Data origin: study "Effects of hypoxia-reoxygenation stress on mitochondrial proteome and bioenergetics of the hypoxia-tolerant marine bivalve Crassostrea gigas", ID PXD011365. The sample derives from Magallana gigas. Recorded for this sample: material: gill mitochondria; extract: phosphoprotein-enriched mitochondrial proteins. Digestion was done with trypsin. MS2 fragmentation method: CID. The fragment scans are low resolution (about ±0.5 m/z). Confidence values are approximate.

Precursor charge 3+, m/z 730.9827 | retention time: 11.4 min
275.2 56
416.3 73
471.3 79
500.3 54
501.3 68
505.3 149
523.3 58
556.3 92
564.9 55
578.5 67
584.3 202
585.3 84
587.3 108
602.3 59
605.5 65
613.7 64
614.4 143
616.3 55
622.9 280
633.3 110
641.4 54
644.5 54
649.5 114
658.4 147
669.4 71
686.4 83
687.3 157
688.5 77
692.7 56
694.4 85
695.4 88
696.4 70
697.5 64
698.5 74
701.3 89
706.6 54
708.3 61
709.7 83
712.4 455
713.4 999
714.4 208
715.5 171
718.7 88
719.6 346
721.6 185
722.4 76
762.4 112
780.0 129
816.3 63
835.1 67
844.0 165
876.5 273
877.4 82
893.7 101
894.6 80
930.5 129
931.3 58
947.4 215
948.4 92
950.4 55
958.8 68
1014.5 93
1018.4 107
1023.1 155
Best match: [+57.0215]-GKEEGEENDQAANEQTEQK - tentative, 60% or anything else - tentative, 40%
Measured neutral mass: 2189.926 Da
Ion assignments: 622.9 [b11++] | 876.5 [y7] | 947.4 [y8] | 844.0 [b15++] | 687.3 [b6] | 1023.1 [b18++] | 505.3 [y4] | 658.4 [b12++] | 930.5 [b8] | 780.0 [b14++] | 649.5 [b12-H2O++] | 762.4 [y6] | 633.3 [y5] | 587.3 [b10++] | 1018.4 [y9] | 948.4 [y8 isotope] | 877.4 [y7 isotope] | 669.4 [b6-H2O] | 958.8 [b17++] | 501.3 [b4] | 816.3 [b7] | 931.3 [b8 isotope] | 523.3 [b9++] | 275.2 [y2] | 616.3 [y5-NH3]